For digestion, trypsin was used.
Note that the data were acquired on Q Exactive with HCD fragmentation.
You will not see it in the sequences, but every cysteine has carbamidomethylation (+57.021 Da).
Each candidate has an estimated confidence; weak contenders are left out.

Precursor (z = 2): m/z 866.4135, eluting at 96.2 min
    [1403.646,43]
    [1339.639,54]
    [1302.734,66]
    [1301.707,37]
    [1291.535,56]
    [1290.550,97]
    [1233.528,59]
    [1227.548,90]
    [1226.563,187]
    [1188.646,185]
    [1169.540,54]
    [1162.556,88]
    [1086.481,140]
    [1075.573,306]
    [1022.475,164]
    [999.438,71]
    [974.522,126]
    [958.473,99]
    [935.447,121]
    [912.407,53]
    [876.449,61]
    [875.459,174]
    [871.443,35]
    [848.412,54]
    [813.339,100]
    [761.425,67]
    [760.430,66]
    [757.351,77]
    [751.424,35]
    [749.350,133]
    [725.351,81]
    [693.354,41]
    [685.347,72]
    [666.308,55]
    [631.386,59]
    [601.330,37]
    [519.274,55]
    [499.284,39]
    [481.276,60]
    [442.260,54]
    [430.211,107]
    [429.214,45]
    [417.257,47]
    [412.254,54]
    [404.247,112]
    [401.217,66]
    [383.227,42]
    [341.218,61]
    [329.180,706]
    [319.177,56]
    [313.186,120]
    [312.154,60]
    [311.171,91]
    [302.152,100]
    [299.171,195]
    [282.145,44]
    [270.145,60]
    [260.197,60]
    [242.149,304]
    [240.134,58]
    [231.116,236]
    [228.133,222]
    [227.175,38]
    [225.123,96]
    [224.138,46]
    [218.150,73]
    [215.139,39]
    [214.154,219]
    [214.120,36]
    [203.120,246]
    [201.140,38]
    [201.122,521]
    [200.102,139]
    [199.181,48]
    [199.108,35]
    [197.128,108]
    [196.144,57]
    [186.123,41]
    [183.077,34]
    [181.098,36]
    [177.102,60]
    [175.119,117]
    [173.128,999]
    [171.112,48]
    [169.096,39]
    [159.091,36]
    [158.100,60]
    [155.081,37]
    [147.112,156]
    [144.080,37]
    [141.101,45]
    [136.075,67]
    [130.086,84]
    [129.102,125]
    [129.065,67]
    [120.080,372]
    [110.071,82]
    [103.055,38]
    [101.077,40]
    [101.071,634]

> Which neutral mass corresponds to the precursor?
With 1.00728 as the proton mass, (m/z − 1.00728) × 2 = 1730.812 Da.

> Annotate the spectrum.
immonium Q	101.071
immonium F	120.080
y1-18	129.102
y1-17	130.086
y1	147.112
a2	173.128
b2	201.122
y2	260.197
int QLG	299.171
b3-18	311.171
b3-17	312.154
b3	329.180
y4	404.247
int IQLG	412.254
b4	442.260
b5-18	481.276
b5	499.284
y5	519.274
y6	666.308
y7-64	749.350
y14-18^2+	757.351
y7	813.339
y8-64	848.412
y8	912.407
y9-64	935.447
y9	999.438
y10-64	1022.475
y10	1086.481
y11-64	1169.540
y12-64	1226.563
y11	1233.528
y12	1290.550
y13-64	1339.639
y13	1403.646

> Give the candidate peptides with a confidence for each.
SIQLGFSSVM[Oxidation]M[Oxidation]DGSLK
Probability: 0.99

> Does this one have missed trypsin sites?
None were missed.

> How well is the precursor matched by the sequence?
Taking 866.4182 as the calculated m/z, the error equals -5.5 ppm.

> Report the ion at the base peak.
m/z 173.128: a2, the first 2 residues (SI), charge 1+, minus CO.